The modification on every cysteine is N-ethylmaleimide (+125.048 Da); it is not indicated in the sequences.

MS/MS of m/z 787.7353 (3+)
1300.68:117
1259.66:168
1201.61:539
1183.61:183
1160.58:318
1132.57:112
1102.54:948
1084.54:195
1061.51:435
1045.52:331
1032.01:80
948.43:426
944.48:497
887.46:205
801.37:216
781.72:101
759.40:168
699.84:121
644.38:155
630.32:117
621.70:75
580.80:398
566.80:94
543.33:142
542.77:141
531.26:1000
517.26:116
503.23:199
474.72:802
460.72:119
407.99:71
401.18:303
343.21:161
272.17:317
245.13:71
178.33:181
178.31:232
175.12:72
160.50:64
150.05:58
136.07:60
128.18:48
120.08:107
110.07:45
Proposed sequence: HSHPNEVFLVVGTGQDTSLAPR
Posterior probability: 99%
Alternatives: none in contention
Modified residues: none
Share of listed intensity explained: 82%
Cleavages seen: 14 of 21
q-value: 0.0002
Cleavage: one end was not made by the enzyme
Order taken from the database: H1-V7, S18-L19
Fragment annotation: 531.26 -> b9²⁺, 1102.54 -> y11, 474.72 -> b8²⁺, 1201.61 -> y12, 944.48 -> y9, 1061.51 -> b9, 948.43 -> b8, 580.80 -> b10²⁺, 1045.52 -> y10, 1160.58 -> b10, 272.17 -> y2, 401.18 -> b7²⁺, 801.37 -> b7, 887.46 -> y8, 1084.54 -> y11-H2O, 1183.61 -> y12-H2O, 759.40 -> y7, 343.21 -> y3, 644.38 -> y6, 543.33 -> y5, 542.77 -> y11-H2O²⁺, 630.32 -> b11²⁺, 1300.68 -> y13, 120.08 -> Imm-F, 781.72 -> precursor-H2O³⁺, 175.12 -> y1, 110.07 -> Imm-H

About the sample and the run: The study covers Yarrowia lipolytica and Rhodotorula toruloides. Sample details: strain: IFO0880; material: cells; method: label-free data-dependent acquisition, Orbitrap Fusion Lumos. Peptides were generated by digestion with trypsin. Fragmentation: HCD.